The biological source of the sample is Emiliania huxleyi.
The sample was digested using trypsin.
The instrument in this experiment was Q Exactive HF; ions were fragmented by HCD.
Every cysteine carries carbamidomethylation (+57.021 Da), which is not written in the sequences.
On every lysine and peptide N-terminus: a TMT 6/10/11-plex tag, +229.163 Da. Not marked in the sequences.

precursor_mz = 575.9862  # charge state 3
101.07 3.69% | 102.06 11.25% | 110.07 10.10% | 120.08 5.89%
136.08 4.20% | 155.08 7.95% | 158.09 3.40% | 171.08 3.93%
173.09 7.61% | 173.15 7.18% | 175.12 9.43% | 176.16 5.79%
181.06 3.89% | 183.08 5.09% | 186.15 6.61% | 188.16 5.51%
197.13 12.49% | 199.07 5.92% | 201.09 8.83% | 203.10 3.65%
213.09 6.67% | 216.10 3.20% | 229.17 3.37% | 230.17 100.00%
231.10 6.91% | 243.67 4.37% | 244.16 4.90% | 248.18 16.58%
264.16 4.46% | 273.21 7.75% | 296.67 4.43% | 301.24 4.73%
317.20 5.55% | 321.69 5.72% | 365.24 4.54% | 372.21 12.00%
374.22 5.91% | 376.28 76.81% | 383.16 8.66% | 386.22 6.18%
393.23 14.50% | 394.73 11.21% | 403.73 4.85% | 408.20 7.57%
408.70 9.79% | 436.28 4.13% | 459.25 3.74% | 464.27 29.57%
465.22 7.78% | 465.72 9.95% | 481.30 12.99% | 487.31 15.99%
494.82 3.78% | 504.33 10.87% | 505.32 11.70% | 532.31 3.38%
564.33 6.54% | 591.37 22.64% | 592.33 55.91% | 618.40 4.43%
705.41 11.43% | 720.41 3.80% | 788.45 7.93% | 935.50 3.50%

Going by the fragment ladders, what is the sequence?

For the precursor at m/z 575.9862 in charge state 3+, the neutral mass is 1724.937 Da.

The y series goes from the C-terminus, and its starting value is water plus a proton (19.018):
y1 376.28: +357.26 = K(+229.16)
y2 504.33: +128.05 = Q
y3 591.37: +87.04 = S
y4 720.41: +129.04 = E
Between the last y ion and the whole peptide (MH+): 1005.53 = a gap of unknown composition

b series, read from the N-terminus, beginning at a proton (1.007):
b1 393.23: +392.22 = Y with the terminal +229.16
b2 464.27: +71.04 = A
b3 592.33: +128.06 = Q
b4 705.41: +113.08 = L/I
b6 935.50: +230.09 = a gap that may be E + T, or M + V (this step gives no order)

b 935.50 plus y 720.41 differs from the neutral mass plus two protons by 71.04 = A

From these steps alone: YAQL<gap 230.09>AESQK. L is written for L/I.

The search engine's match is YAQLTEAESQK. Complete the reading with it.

TE weighs 230.090, for the gap of 230.09.
Total: 1724.935 Da calculated, 1724.937 Da from the precursor.

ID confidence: 0.99
Assignments:
101.07	immonium Q
102.06	immonium E
136.08	immonium Y
230.17	cleaved tag
244.16	y2-NH3^2
365.24	a1
376.28	y1
393.23	b1
436.28	a2
464.27	b2
487.31	y2-NH3
504.33	y2
564.33	a3
591.37	y3
592.33	b3
705.41	b4
720.41	y4
788.45	b5-H2O
935.50	b6